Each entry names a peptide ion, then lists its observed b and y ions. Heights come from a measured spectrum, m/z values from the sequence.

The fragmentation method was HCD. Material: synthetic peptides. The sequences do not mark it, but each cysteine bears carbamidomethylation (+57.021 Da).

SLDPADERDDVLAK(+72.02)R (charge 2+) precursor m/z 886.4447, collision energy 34
175.119, 0.09 "y1"
201.123, 0.03 "b2"
316.150, 0.01 "b3"
375.235, 0.01 "y2"
446.272, 0.01 "y3"
522.793, 0.05 "y8++"
559.356, 0.02 "y4"
587.315, 0.29 "y9++"
644.828, 0.01 "y10++"
658.425, 0.09 "y5"
680.347, 0.01 "y11++"
728.873, 1.00 "y12++"
773.452, 0.03 "y6"
786.387, 0.01 "y13++"
888.479, 0.03 "y7"
999.438, 0.01 "b9"
1114.465, 0.04 "b10"
1213.533, 0.01 "b11"
1326.617, 0.01 "b12"
1397.654, 0.01 "b13"
1597.770, 0.02 "b14"

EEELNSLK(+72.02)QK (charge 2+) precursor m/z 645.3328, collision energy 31
147.113, 1.00 "y1"
259.092, 0.35 "b2"
275.171, 0.32 "y2"
338.205, 0.01 "y5++"
388.135, 0.26 "b3"
395.227, 0.01 "y6++"
475.287, 0.49 "y3"
516.290, 0.06 "y8++"
572.280, 0.06 "b9++"
588.372, 0.16 "y4"
675.404, 0.62 "y5"
789.446, 0.67 "y6"
815.378, 0.01 "b7"
902.531, 0.29 "y7"
1031.573, 0.21 "y8"

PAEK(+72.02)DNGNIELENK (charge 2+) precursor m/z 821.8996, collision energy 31
147.113, 0.94 "y1"
169.097, 0.61 "b2"
261.156, 1.00 "y2"
298.140, 0.90 "b3"
390.198, 0.37 "y3"
430.230, 0.11 "y7++"
498.256, 0.48 "b4"
506.241, 0.07 "b9++"
573.275, 0.25 "y10++"
613.283, 0.51 "b5"
632.325, 0.24 "y5"
691.825, 0.03 "b12++"
727.326, 0.03 "b6"
737.855, 0.14 "y12++"
745.409, 0.20 "y6"
773.373, 0.03 "y13++"
784.347, 0.16 "b7"
859.452, 0.10 "y7"
898.390, 0.18 "b8"
916.473, 0.36 "y8"
1011.474, 0.37 "b9"
1030.516, 0.24 "y9"
1145.543, 0.25 "y10"
1253.601, 0.03 "b11"
1345.659, 0.21 "y11"
1474.702, 0.22 "y12"
1545.739, 0.01 "y13"

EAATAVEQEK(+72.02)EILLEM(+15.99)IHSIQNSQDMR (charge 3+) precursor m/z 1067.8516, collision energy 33
175.119, 0.34 "y1"
201.087, 0.42 "b2"
272.124, 0.28 "b3"
306.159, 1.00 "y2"
373.172, 0.19 "b4"
444.209, 0.48 "b5"
543.277, 0.16 "b6"
608.280, 0.06 "y10++"
636.277, 0.16 "y5"
738.340, 0.12 "y12++"
750.320, 0.18 "y6"
802.861, 0.06 "y13++"
859.403, 0.15 "y14++"
878.378, 0.40 "y7"
915.945, 0.22 "y15++"
972.487, 0.11 "y16++"
991.463, 0.31 "y8"
1037.009, 0.16 "y17++"
1078.495, 0.81 "y9"
1137.067, 0.17 "y18++"
1162.588, 0.07 "b20++"
1201.588, 0.26 "y19++"
1215.553, 0.89 "y10"
1265.617, 0.15 "y20++"
1328.638, 0.31 "y11"
1330.139, 0.18 "y21++"
1371.664, 0.09 "b12"
1379.673, 0.24 "y22++"
1448.698, 0.19 "b25++"
1475.673, 0.15 "y12"
1604.716, 0.13 "y13"
1717.800, 0.11 "y14"

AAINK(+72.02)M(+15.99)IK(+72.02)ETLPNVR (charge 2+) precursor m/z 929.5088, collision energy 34
143.081, 0.02 "b2"
175.119, 0.33 "y1"
256.166, 0.08 "b3"
274.187, 0.06 "y2"
370.208, 0.05 "b4"
388.230, 0.04 "y3"
485.283, 1.00 "y4"
570.325, 0.11 "b5"
598.367, 0.23 "y5"
699.415, 0.32 "y6"
717.360, 0.09 "b6"
828.457, 0.50 "y7"
830.444, 0.04 "b7"
1028.573, 0.67 "y8"
1030.560, 0.03 "b8"
1141.658, 0.43 "y9"
1288.693, 0.24 "y10"
1488.809, 0.04 "y11"
1602.852, 0.03 "y12"

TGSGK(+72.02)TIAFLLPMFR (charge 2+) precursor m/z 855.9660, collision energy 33
159.076, 0.29 "b2"
175.119, 0.59 "y1"
550.281, 0.94 "y4"
663.365, 0.31 "y5"
776.449, 0.28 "y6"
923.517, 0.47 "y7"
994.554, 1.00 "y8"
1107.638, 0.61 "y9"
1208.686, 0.92 "y10"

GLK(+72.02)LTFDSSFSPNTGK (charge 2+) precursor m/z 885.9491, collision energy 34
147.113, 0.09 "y1"
171.113, 0.18 "b2"
204.134, 0.09 "y2"
305.182, 0.16 "y3"
371.229, 1.00 "b3"
419.225, 0.08 "y4"
484.313, 0.06 "b4"
516.278, 0.92 "y5"
585.361, 0.03 "b5"
603.310, 0.35 "y6"
750.378, 0.12 "y7"
837.410, 0.10 "y8"
924.442, 0.25 "y9"
1039.469, 0.26 "y10"
1186.537, 0.23 "y11"
1287.585, 0.39 "y12"
1400.669, 0.19 "y13"